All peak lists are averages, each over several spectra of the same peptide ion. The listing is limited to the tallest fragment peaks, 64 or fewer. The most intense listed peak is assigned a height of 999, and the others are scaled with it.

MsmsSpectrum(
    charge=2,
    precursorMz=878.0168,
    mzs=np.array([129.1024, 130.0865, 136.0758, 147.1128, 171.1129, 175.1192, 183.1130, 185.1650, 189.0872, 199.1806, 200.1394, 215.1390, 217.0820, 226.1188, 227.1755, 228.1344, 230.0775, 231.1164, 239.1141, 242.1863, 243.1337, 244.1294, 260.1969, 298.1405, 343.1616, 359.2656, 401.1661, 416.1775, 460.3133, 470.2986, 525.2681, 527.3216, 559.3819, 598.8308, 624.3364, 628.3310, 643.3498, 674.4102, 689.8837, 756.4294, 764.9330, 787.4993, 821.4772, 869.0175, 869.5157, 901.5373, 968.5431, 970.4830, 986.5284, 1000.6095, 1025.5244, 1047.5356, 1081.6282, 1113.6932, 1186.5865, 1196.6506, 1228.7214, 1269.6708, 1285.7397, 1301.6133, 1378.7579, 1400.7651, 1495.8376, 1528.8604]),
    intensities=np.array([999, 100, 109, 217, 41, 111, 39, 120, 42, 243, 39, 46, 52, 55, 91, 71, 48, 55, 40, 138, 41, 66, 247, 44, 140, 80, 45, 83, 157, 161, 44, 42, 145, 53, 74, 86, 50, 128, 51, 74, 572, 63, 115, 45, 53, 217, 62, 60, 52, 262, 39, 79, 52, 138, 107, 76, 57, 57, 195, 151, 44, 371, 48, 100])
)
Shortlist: {"LLKDGDIVNIDVTVIK": "99%"}
Theoretical neutral mass: 1754.0190 Da | Explained intensity: 78% | Cleavages seen: 15 of 15 | Order taken from the database: none
Labelled peaks:
  147.1128 y1
  260.1969 y2
  359.2656 y3
  460.3133 y4
  559.3819 y5
  674.4102 y6
  787.4993 y7
  901.5373 y8
  1000.6095 y9
  1113.6932 y10
  1228.7214 y11
  1285.7397 y12
  1400.7651 y13
  1528.8604 y14
  764.9330 y14^2
  821.4772 y15^2
  227.1755 b2
  470.2986 b4
  527.3216 b5
  968.5431 b9
  1081.6282 b10
  1196.6506 b11
  598.8308 b11^2
  1495.8376 b14
  129.1024 y1-H2O
  130.0865 y1-NH3
  242.1863 y2-H2O
  624.3364 b6-H2O
  1378.7579 b13-H2O
  689.8837 b13-H2O^2
  199.1806 a2
  869.0175 parent-H2O^2
  200.1394 NI-CO internal
  228.1344 NI internal
  244.1294 KD internal
  343.1616 NID internal
  401.1661 DGDI internal
  416.1775 KDGD internal
  869.5157 parent-H2O^2+i

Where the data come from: Species of origin: Escherichia coli. Tandem mass spectra were obtained by HCD.